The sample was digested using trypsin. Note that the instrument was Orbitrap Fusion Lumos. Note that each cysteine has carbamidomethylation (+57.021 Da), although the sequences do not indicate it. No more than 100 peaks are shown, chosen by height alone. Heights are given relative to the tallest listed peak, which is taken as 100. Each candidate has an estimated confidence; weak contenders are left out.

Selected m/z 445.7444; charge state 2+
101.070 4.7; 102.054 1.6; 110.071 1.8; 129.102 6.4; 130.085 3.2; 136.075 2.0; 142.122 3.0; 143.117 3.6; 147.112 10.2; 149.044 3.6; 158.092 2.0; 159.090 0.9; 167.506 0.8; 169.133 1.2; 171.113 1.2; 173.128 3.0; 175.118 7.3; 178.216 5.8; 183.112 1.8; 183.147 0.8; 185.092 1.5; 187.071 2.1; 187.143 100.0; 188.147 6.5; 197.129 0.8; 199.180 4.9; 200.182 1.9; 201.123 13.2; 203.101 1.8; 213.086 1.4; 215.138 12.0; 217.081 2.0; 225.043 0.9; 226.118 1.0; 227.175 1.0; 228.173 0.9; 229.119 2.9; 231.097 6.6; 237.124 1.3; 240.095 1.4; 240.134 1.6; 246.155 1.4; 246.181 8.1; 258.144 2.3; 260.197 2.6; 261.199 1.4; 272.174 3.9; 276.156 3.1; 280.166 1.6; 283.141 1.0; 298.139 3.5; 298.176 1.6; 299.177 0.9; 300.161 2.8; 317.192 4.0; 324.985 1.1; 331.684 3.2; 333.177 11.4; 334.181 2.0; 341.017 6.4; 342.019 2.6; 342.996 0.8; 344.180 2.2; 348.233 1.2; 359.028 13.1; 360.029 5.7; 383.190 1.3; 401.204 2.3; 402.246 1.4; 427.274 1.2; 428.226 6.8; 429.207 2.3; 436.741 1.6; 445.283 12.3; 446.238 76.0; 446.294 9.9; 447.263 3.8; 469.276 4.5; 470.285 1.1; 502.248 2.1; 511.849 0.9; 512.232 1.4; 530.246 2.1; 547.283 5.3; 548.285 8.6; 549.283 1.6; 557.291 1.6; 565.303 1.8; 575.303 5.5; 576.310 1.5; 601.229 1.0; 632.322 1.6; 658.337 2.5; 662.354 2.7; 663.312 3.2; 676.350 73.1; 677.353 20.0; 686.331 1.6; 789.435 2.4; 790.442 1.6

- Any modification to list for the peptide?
  No reportable modification.

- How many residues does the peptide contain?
  Peptide length = 8 residues.

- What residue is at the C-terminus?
  Lysine, symbol K.

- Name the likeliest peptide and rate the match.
  TITELGEK
Confidence: 0.99
Other contenders: nothing close

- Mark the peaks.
  102.05,Imm-E
129.10,y1-H2O
130.09,y1-NH3
143.12,internal-LG-CO
147.11,y1
171.11,internal-LG
187.07,internal-GE
187.14,a2
188.15,a2 isotope
197.13,b2-H2O
203.10,internal-TE-CO
213.09,internal-TE-H2O
215.14,b2
231.10,internal-TE
258.14,y2-H2O
276.16,y2
298.18,b3-H2O
333.18,y3
334.18,y3 isotope
344.18,internal-ITE
401.20,internal-TELG
436.74,parent-H2O 2+
557.29,y5-H2O
575.30,y5
576.31,y5 isotope
658.34,y6-H2O
676.35,y6
677.35,y6 isotope
789.44,y7
790.44,y7 isotope

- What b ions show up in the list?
  b2.

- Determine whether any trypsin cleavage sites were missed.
  None were missed.

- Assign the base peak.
  At m/z 187.143 the ion is a2, which denotes the first 2 residues (TI), charge 1+, minus CO.